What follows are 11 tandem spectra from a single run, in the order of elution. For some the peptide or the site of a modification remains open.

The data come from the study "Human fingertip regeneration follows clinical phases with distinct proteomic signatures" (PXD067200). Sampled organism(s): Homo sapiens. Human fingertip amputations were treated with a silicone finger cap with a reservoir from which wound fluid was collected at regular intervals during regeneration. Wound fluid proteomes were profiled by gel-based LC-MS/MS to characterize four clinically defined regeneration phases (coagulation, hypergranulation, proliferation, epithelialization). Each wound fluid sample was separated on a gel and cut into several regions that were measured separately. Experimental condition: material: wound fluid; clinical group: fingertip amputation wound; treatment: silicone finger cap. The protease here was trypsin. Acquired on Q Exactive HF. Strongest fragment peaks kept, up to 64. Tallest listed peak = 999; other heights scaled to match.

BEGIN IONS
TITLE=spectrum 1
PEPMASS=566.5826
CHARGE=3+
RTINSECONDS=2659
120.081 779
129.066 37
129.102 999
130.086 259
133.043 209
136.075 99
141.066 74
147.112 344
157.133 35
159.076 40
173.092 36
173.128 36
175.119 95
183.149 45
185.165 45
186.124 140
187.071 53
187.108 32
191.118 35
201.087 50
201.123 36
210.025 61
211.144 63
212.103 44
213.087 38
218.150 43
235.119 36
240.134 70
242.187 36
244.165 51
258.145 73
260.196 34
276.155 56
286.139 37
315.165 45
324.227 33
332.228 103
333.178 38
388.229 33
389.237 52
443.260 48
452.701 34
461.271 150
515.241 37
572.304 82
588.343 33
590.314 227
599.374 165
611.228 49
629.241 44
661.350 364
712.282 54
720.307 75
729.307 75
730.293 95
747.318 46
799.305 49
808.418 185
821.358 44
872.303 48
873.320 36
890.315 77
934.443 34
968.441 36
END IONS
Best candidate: unknown
Observed mass: 1696.726 Da

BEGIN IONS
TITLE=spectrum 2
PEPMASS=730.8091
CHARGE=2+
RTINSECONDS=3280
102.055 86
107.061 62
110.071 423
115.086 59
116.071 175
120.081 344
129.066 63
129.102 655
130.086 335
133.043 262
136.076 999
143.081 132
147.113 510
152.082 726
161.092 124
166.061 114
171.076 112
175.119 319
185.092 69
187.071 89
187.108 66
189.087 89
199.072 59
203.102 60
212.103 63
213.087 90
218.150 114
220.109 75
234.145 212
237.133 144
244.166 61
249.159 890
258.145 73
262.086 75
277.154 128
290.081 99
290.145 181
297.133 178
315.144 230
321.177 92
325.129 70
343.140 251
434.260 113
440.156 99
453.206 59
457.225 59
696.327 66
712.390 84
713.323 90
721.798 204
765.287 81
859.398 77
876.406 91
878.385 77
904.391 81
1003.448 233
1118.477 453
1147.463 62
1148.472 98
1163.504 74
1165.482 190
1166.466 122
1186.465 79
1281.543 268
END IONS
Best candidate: [+42.0106]-HYDGSYSTFGER (80%)
Observed mass: 1459.604 Da
Fragment ions: 102.06 -> immonium E | 110.07 -> immonium H | 120.08 -> immonium F | 136.08 -> immonium Y | 152.08 -> a1 | 161.09 -> int. ST-CO | 171.08 -> int. ST-H2O | 175.12 -> y1 | 187.07 -> int. GE | 189.09 -> int. ST | 315.14 -> a2 | 325.13 -> b2-H2O | 343.14 -> b2 | 440.16 -> b3-H2O | 696.33 -> y6 | 721.80 -> p-H2O 2+ | 765.29 -> b6 | 859.40 -> y7 | 1003.45 -> y9 | 1118.48 -> y10 | 1281.54 -> y11

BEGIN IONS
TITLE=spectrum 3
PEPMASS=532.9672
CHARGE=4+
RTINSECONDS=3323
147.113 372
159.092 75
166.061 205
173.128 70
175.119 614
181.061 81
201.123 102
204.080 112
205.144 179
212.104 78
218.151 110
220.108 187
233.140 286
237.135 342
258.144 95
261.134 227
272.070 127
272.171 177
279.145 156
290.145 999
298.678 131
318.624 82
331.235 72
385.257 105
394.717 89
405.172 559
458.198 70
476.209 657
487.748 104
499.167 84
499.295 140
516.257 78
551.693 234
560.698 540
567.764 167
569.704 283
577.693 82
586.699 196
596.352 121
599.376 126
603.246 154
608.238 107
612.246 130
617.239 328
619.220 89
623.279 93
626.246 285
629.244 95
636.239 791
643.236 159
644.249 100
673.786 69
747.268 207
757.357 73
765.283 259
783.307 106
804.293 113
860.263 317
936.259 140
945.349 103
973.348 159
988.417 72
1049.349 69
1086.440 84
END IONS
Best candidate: [+42.0106]-VHTEC[+57.0215]C[+57.0215]HGDLLEC[+57.0215]ADDR (70%)
Observed mass: 2127.840 Da
Fragment ions: 175.12 -> y1 | 261.13 -> b2-H2O | 279.15 -> b2 | 290.15 -> y2 | 318.62 -> y5 2+ | 405.17 -> y3 | 458.20 -> y4-H2O | 476.21 -> y4 | 560.70 -> b9-H2O 2+ | 569.70 -> b9 2+ | 617.24 -> b10-H2O 2+ | 626.25 -> b10 2+ | 636.24 -> y5 | 673.79 -> b11-H2O 2+ | 747.27 -> y6-H2O | 765.28 -> y6

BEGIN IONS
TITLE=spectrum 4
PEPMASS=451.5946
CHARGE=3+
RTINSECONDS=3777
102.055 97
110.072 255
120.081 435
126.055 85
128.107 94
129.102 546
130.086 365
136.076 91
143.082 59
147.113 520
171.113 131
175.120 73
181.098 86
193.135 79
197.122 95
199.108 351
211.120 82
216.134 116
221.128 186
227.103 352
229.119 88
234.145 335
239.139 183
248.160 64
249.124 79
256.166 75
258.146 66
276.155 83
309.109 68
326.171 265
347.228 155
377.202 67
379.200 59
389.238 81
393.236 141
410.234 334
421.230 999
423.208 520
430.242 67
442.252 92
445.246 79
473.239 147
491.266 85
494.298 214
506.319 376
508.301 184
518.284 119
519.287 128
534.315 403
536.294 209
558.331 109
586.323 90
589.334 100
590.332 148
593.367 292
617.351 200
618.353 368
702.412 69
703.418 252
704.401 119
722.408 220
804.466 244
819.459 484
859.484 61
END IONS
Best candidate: [+26.0157]-RTHLPEVFLSK (75%)
Observed mass: 1351.762 Da
Fragment ions: 102.06 -> immonium E | 110.07 -> immonium H | 120.08 -> immonium F | 129.10 -> y1-H2O | 130.09 -> y1-NH3 | 147.11 -> y1 | 199.11 -> int. PE-CO | 211.12 -> b3 2+ | 216.13 -> y2-H2O | 227.10 -> int. PE | 229.12 -> int. EV | 234.15 -> y2 | 239.14 -> y4-NH3 2+ | 326.17 -> int. PEV | 347.23 -> y3 | 393.24 -> a3 | 410.23 -> y7 2+ | 421.23 -> b3 | 430.24 -> b7 2+ | 473.24 -> int. PEVF | 494.30 -> y4 | 506.32 -> a4 | 534.32 -> b4 | 586.32 -> int. PEVFL | 593.37 -> y5 | 704.40 -> y6-H2O | 722.41 -> y6 | 819.46 -> y7 | 859.48 -> b7

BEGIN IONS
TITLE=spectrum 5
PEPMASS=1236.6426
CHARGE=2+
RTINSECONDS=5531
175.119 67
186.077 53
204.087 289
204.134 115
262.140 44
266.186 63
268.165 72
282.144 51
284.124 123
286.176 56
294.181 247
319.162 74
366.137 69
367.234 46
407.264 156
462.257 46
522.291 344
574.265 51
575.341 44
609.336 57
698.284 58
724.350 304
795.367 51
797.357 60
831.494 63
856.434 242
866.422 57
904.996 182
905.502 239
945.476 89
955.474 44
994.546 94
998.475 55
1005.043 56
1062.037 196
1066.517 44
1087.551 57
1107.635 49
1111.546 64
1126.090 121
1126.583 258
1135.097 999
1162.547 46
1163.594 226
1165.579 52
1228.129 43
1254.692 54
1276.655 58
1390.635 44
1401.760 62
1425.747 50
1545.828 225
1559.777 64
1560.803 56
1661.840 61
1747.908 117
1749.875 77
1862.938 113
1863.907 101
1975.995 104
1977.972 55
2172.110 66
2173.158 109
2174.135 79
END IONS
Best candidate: TTPPVLDSD[+14.0157]GSFFLYSRLTVDK (20%); alternatively TTPPVLDSDGSFFLYSR[+14.0157]LTVDK (10%)
Observed mass: 2471.271 Da
Fragment ions under the best match: 262.14 -> y2 | 282.14 -> b3-H2O | 462.26 -> y4 | 575.34 -> y5 | 866.42 -> y15-NH3 2+ | 1066.52 -> b11-H2O | 1126.58 -> y20-H2O 2+ | 1163.59 -> b21 2+ | 1228.13 -> p-NH3 2+ | 1661.84 -> y14 | 1863.91 -> y16 | 2173.16 -> y19

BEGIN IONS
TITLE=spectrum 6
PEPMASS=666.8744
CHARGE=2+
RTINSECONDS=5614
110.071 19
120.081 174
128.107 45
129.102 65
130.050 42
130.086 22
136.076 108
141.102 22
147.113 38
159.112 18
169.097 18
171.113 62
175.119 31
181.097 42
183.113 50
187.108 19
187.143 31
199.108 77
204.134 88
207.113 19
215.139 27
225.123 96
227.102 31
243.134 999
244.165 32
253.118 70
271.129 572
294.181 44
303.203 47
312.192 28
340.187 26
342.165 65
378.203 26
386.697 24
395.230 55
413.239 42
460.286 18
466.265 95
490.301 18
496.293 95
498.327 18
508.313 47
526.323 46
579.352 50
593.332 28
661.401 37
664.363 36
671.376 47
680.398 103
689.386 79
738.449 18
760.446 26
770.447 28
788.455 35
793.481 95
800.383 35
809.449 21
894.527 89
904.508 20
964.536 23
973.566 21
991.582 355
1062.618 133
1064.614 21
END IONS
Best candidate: [+42.0106]-DIAPTLTLYVGK (70%)
Observed mass: 1331.734 Da
Fragment ions: 129.10 -> y1-H2O | 130.05 -> a1 | 130.09 -> y1-NH3 | 136.08 -> immonium Y | 141.10 -> int. AP-CO | 147.11 -> y1 | 169.10 -> int. AP | 171.11 -> int. PT-CO | 181.10 -> int. PT-H2O | 187.11 -> y2-NH3 | 187.14 -> int. TL-CO | 199.11 -> int. PT | 204.13 -> y2 | 215.14 -> int. TL | 243.13 -> a2 | 253.12 -> b2-H2O | 271.13 -> b2 | 294.18 -> int. PTL-H2O | 303.20 -> y3 | 312.19 -> int. PTL | 342.17 -> b3 | 378.20 -> int. TLY | 413.24 -> int. PTLT | 466.27 -> y4 | 496.29 -> y9 2+ | 526.32 -> int. PTLTL | 579.35 -> y5 | 680.40 -> y6 | 689.39 -> int. PTLTLY | 793.48 -> y7 | 894.53 -> y8 | 973.57 -> y9-H2O | 991.58 -> y9 | 1062.62 -> y10

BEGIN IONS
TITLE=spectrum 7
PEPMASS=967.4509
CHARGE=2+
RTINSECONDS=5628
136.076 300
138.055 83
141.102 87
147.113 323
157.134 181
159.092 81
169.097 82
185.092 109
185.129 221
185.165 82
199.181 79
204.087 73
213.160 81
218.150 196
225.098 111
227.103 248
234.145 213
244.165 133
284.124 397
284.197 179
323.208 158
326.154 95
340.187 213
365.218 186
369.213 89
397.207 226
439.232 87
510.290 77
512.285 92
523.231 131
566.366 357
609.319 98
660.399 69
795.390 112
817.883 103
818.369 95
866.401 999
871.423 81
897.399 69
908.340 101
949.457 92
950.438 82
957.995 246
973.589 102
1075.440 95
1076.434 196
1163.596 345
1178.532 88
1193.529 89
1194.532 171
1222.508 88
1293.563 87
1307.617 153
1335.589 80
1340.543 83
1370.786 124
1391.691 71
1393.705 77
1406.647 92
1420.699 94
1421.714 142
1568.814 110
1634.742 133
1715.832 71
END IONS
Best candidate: TTPPMLDSDGS[+27.9949]FFLYSK (45%); alternatively TTPPMLDS[+27.9949]DGSFFLYSK (40%)
Observed mass: 1932.887 Da
Fragment ions under the best match: 136.08 -> immonium Y | 147.11 -> y1 | 185.09 -> b2-H2O | 234.15 -> y2 | 326.15 -> int. PPM | 369.21 -> a4 | 397.21 -> b4 | 510.29 -> y4 | 866.40 -> y15 2+ | 1178.53 -> y10 | 1293.56 -> y11 | 1406.65 -> y12 | 1634.74 -> y14

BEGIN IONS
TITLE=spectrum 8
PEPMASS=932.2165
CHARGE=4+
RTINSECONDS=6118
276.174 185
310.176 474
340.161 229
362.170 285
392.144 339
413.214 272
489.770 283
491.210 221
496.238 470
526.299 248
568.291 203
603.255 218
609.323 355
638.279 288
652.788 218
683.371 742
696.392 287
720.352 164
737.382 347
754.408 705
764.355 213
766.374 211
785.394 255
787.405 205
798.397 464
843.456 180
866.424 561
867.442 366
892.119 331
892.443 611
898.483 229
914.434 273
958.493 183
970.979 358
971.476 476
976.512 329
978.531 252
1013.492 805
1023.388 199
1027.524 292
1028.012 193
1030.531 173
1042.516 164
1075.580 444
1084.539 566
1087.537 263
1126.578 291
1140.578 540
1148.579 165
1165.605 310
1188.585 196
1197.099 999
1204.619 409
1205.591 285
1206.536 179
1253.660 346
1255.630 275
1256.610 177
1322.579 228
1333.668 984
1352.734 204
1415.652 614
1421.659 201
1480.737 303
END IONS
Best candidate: VFDEFKPLVEEPQNLIK[+42.0106]QNC[+57.0215]ELFEQLGEYK (65%)
Observed mass: 3724.837 Da
Fragment ions: 310.18 -> y2 | 340.16 -> int. PQN | 362.17 -> b3 | 392.14 -> int. FDE | 413.21 -> int. K[+42.0106]QN | 491.21 -> b4 | 496.24 -> y4 | 526.30 -> int. IK[+42.0106]QN | 609.32 -> y5 | 638.28 -> b5 | 720.35 -> y6-NH3 | 737.38 -> y6 | 766.37 -> b6 | 798.40 -> y19 3+ | 866.42 -> y7 | 914.43 -> y14 2+ | 958.49 -> b8-H2O | 970.98 -> y15 2+ | 971.48 -> y15 2+ isotope | 976.51 -> b8 | 1013.49 -> y8 | 1027.52 -> y16 2+ | 1075.58 -> b9 | 1084.54 -> y17 2+ | 1126.58 -> y9 | 1148.58 -> y18 2+ | 1188.59 -> y19-NH3 2+ | 1197.10 -> y19 2+ | 1204.62 -> b10 | 1255.63 -> y10 | 1333.67 -> b11 | 1415.65 -> y11 | 1480.74 -> y24 2+

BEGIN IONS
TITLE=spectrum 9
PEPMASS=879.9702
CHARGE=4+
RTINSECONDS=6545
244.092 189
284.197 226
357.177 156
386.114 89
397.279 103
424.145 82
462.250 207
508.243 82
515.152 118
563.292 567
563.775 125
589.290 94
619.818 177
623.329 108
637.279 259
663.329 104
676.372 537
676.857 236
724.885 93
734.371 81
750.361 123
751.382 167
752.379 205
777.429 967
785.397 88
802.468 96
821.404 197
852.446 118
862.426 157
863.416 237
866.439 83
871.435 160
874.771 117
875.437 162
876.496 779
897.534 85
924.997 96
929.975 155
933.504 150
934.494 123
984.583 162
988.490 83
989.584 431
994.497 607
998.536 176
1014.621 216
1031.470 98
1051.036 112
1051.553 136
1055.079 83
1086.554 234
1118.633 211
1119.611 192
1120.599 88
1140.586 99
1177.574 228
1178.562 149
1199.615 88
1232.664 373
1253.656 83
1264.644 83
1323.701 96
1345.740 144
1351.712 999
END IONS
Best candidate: SGNTFRPEVHLLPPPSEELALNELVTLTCLAR (99%)
Intensity explained: 58%
Observed mass: 3515.852 Da
Stretches of unproven order: S1-R6, P7-V9, H10-L11, P14-E17, C29-R32
Fragment ions: 244.09 -> int. NE | 357.18 -> int. LNE | 462.25 -> y4 | 508.24 -> int. PPPSE | 563.29 -> y5 | 619.82 -> b11 2+ | 637.28 -> int. PPPSEE | 663.33 -> b6 | 676.37 -> y6 | 724.89 -> b13 2+ | 777.43 -> y7 | 876.50 -> y8 | 929.98 -> b17 2+ | 988.49 -> b9 | 989.58 -> y9 | 994.50 -> b18 2+ | 1051.04 -> b19 2+ | 1086.55 -> b20 2+ | 1118.63 -> y10 | 1232.66 -> y11 | 1264.64 -> b23 2+ | 1345.74 -> y12 | 1351.71 -> b12

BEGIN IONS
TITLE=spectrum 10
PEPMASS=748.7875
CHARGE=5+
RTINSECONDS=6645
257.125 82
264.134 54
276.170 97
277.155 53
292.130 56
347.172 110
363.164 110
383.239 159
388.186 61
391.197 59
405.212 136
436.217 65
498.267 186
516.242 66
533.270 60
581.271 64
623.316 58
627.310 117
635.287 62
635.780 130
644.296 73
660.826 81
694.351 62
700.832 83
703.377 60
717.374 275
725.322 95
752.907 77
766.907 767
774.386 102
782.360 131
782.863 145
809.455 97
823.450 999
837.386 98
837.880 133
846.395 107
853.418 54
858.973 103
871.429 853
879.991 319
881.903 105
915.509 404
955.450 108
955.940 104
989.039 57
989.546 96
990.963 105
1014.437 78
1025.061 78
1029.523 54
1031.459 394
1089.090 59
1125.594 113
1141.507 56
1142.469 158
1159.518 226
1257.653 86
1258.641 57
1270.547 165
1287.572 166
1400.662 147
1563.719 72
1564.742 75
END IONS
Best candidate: FKDLGEENFK[+42.0470]ALVLIAFAQYLQQC[+57.0215]PFEDHVK (70%)
Observed mass: 3738.901 Da
Fragment ions: 257.13 -> int. QQ | 264.13 -> int. QY-CO | 276.17 -> b2 | 277.16 -> int. YL | 292.13 -> int. QY | 347.17 -> int. FAQ | 363.16 -> int. AQY | 383.24 -> y3 | 391.20 -> b3 | 405.21 -> int. QYL | 436.22 -> y7 2+ | 498.27 -> y4 | 516.24 -> y8 2+ | 533.27 -> int. QYLQ | 627.31 -> y5 | 635.29 -> y10-H2O 2+ | 635.78 -> y10-NH3 2+ | 644.30 -> y10 2+ | 700.83 -> y11 2+ | 725.32 -> int. PFEDHV | 774.39 -> y6 | 782.36 -> y12 2+ | 782.86 -> y12 2+ isotope | 837.39 -> y13-H2O 2+ | 837.88 -> y13-NH3 2+ | 846.40 -> y13 2+ | 853.42 -> y7-H2O | 871.43 -> y7 | 881.90 -> y14 2+ | 955.45 -> y15 2+ | 989.55 -> b17 2+ | 990.96 -> y16 2+ | 1014.44 -> y8-NH3 | 1025.06 -> b18 2+ | 1031.46 -> y8 | 1089.09 -> b19 2+ | 1141.51 -> y9-H2O | 1159.52 -> y9 | 1270.55 -> y10-NH3 | 1287.57 -> y10 | 1400.66 -> y11 | 1563.72 -> y12

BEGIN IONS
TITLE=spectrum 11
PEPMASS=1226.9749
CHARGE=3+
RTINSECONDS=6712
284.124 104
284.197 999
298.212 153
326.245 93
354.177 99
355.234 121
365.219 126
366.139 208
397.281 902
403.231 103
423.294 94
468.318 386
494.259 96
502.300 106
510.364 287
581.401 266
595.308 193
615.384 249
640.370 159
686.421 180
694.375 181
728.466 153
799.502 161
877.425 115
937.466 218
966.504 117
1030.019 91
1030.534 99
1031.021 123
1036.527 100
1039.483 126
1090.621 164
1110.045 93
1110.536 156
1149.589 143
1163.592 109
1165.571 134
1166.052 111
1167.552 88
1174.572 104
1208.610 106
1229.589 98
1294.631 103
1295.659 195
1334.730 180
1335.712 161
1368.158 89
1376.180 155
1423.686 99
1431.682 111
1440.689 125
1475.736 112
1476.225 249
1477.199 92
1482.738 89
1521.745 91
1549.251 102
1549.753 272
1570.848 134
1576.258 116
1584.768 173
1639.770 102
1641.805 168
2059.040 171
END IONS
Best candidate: ALVLIAFAQYLQQC[+57.0215]PFEDHVK[+58.0055]LVNEVTEFAK (40%)
Observed mass: 3677.903 Da
Fragment ions: 284.20 -> b3 | 298.21 -> int. LIA | 326.25 -> int. LVL | 365.22 -> y3 | 397.28 -> b4 | 403.23 -> int. IAFA | 494.26 -> y4 | 510.36 -> b5 | 581.40 -> b6 | 595.31 -> y5 | 694.38 -> y6 | 728.47 -> b7 | 799.50 -> b8 | 937.47 -> y8 | 1030.53 -> y17 2+ | 1036.53 -> y9 | 1090.62 -> b10 | 1110.54 -> y18 2+ | 1163.59 -> b20-H2O 2+ | 1165.57 -> y19-H2O 2+ | 1166.05 -> y19-NH3 2+ | 1174.57 -> y19 2+ | 1229.59 -> y20-H2O 2+ | 1335.71 -> y11 | 1368.16 -> y22-NH3 2+ | 1431.68 -> y23-H2O 2+ | 1440.69 -> y23 2+ | 1476.23 -> y24 2+ | 1549.75 -> y25 2+ | 1576.26 -> y26-H2O 2+ | 1641.81 -> y27 2+